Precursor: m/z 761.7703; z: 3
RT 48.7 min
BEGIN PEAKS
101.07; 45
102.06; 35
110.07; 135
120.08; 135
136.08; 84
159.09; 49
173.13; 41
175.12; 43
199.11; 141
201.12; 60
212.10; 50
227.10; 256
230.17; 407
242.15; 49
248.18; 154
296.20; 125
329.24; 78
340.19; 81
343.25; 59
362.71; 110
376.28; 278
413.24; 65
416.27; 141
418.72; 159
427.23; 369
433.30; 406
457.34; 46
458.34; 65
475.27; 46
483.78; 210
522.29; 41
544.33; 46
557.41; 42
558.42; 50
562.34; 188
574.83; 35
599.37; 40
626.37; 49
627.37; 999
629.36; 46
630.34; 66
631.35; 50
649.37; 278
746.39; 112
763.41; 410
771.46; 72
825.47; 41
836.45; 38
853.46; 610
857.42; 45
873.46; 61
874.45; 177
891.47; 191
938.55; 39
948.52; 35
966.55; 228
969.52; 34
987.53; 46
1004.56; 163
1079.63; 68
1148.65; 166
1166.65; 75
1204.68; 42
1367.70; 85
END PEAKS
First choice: [+229.1629]-VSPNPELLSLLQNSEGK[+229.1629]
Reliability: 0.99
Modifications: a TMT 6/10/11-plex tag on the N-terminus and a TMT 6/10/11-plex tag on K17 | Mass error: +0.1 ppm | Explained intensity: 70% | Bond coverage: 13 of 16 | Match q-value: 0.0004 | Source protein: Synaptopodin-2 (SYNPO2, Q9UMS6) | Position in protein: 704-720 | Precursor neutral mass: 2282.289 Da | Stretches of unproven order: P3-N4, P5-E6, S9-L10
Assigned peaks: 101.07 [imm(Q)], 102.06 [imm(E)], 173.13 [int LS-CO], 199.11 [int PE-CO], 201.12 [int LS], 212.10 [int PN], 227.10 [int PE], 230.17 [cleaved tag], 242.15 [int LQ], 329.24 [b1+], 340.19 [int PEL], 376.28 [y1+], 416.27 [b2+], 433.30 [y2+], 544.33 [y3-H2O+], 562.34 [y3+], 599.37 [a4+], 627.37 [b4+], 649.37 [y4+], 746.39 [y5-NH3+], 763.41 [y5+], 825.47 [a6+], 853.46 [b6+], 873.46 [y6-H2O+], 874.45 [y6-NH3+], 891.47 [y6+], 938.55 [a7+], 966.55 [b7+], 969.52 [y16-NH3++], 987.53 [y7-NH3+], 1004.56 [y7+], 1079.63 [b8+], 1148.65 [b9-H2O+], 1204.68 [y9+]

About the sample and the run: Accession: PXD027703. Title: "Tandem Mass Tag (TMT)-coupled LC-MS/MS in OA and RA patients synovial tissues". Source organism: Homo sapiens. Experimental condition: run type: fraction series; material: synovial tissue; mixed groups: rheumatoid arthritis pools and osteoarthritis pools; extract: high pH reversed-phase peptide fraction. Digestion: trypsin. Which instrument and fragmentation? Q Exactive and HCD.